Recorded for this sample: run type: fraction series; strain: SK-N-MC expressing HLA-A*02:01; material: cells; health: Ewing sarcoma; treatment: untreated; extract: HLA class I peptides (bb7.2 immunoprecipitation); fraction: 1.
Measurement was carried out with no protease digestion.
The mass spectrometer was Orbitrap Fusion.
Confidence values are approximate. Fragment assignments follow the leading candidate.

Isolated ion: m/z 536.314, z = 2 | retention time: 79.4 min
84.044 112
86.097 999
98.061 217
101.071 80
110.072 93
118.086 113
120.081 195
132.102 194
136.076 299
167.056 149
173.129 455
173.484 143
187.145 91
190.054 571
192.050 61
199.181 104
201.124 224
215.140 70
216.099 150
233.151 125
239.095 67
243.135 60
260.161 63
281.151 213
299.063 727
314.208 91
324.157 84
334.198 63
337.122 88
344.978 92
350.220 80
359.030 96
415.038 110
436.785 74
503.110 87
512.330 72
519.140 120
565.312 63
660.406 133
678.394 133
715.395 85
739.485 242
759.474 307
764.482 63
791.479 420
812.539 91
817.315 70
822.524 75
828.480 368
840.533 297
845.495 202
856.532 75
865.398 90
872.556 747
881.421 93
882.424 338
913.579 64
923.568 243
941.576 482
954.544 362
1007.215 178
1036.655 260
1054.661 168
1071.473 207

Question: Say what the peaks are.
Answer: 86.097 imm. L/I, 791.479 b7, 954.544 b8, 136.076 imm. Y, 281.151 y2, 216.099 b2, 678.394 b6, 118.086 y1, 84.044 imm. Q-NH3, 110.072 imm. H, 101.071 imm. Q, 350.220 internal LVH, 856.532 y7, 565.312 b5

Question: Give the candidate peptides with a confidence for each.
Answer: SQLVHLIYV
ID confidence: almost certain, 98%

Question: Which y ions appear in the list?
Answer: y1, y2 and y7.